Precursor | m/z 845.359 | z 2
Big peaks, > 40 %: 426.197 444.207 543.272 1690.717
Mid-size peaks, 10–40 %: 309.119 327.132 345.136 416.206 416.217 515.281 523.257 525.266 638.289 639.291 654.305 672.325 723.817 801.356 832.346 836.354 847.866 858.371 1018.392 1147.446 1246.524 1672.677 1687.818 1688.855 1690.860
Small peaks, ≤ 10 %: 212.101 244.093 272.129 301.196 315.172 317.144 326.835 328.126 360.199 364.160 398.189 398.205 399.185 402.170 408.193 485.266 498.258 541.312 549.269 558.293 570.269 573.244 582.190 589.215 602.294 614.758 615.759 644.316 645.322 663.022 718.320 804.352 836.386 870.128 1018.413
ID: DGATVVEC[Carbamidomethyl]GYDYQGR (confident, 99%)
Modified residues: carbamidomethylation on C8 | Explained intensity: 55%
Fragment matches: 244.093 -> b3, 317.144 -> a4, 327.132 -> b4-H2O, 345.136 -> b4, 360.199 -> y3, 426.197 -> b5-H2O, 444.207 -> b5, 515.281 -> a6, 523.257 -> y4, 525.266 -> b6-H2O, 543.272 -> b6, 614.758 -> y10-H2O++, 638.289 -> y5, 654.305 -> b7-H2O, 672.325 -> b7, 723.817 -> y12++, 801.356 -> y6, 804.352 -> a8, 832.346 -> b8, 836.354 -> prec-H2O++, 858.371 -> y7, 1018.413 -> y8, 1147.446 -> y9, 1246.524 -> y10

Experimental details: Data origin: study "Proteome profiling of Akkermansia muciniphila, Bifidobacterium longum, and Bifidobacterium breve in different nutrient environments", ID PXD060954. This one is from Akkermansia muciniphila ATCC BAA-835. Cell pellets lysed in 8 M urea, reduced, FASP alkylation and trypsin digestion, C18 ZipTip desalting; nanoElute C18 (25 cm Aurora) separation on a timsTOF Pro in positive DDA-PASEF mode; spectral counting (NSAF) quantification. The sample: strain: ATCC BAA-835; treatment: monoculture; medium: BHI base medium; material: cell pellet; time: 24 h. Enzymatic digestion was performed using trypsin. Acquisition was done on timsTOF Pro.